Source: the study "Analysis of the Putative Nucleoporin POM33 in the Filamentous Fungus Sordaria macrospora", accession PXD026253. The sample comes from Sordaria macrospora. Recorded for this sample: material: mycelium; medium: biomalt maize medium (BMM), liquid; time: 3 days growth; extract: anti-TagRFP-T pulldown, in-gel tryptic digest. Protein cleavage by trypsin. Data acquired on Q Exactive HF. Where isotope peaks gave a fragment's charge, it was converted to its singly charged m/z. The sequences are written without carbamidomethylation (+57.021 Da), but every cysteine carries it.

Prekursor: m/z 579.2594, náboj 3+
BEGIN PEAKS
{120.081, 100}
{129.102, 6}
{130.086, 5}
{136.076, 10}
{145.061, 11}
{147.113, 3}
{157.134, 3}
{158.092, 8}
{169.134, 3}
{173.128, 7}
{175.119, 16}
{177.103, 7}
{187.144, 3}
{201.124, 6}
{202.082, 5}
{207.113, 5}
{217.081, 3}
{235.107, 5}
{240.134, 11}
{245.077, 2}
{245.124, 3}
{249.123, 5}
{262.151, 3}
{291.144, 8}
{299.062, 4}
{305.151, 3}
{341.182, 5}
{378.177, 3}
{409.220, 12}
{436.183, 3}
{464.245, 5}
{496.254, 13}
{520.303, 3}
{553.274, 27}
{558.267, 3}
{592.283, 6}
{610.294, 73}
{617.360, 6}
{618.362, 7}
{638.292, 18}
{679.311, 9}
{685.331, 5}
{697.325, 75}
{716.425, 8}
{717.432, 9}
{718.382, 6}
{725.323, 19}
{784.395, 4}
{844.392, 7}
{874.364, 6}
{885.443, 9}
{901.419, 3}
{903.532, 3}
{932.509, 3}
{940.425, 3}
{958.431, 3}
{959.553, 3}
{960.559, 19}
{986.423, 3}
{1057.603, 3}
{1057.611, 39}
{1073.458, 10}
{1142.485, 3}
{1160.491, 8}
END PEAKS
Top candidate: GSLGGGFSS[+27.9949]GGFSGGSFSR (prob. 80%); GSLGGGFS[+27.9949]SGGFSGGSFSR (prob. 10%)
From protein: Keratin, type I cytoskeletal 10 (KRT10, P13645)
Annotated peaks (top candidate):
| m/z | ion |
|---|---|
| 120.081 | immonium F |
| 145.061 | b2 |
| 158.092 | y1-NH3 |
| 173.128 | SL-CO internal |
| 175.119 | y1 |
| 201.124 | SL internal |
| 202.082 | SGG internal |
| 207.113 | FS-CO internal |
| 235.107 | FS internal |
| 240.134 | b3-H2O |
| 245.124 | y2-NH3 |
| 262.151 | y2 |
| 409.220 | y3 |
| 496.254 | y4 |
| 553.274 | y5 |
| 558.267 | b7-H2O |
| 592.283 | y6-H2O |
| 610.294 | y6 |
| 679.311 | y7-H2O |
| 697.325 | y7 |
| 844.392 | y8 |
| 874.364 | b11-H2O |
| 901.419 | y9 |
| 940.425 | y10-H2O |
| 958.431 | y10 |
| 1073.458 | y11 |
| 1142.485 | y12-H2O |
| 1160.491 | y12 |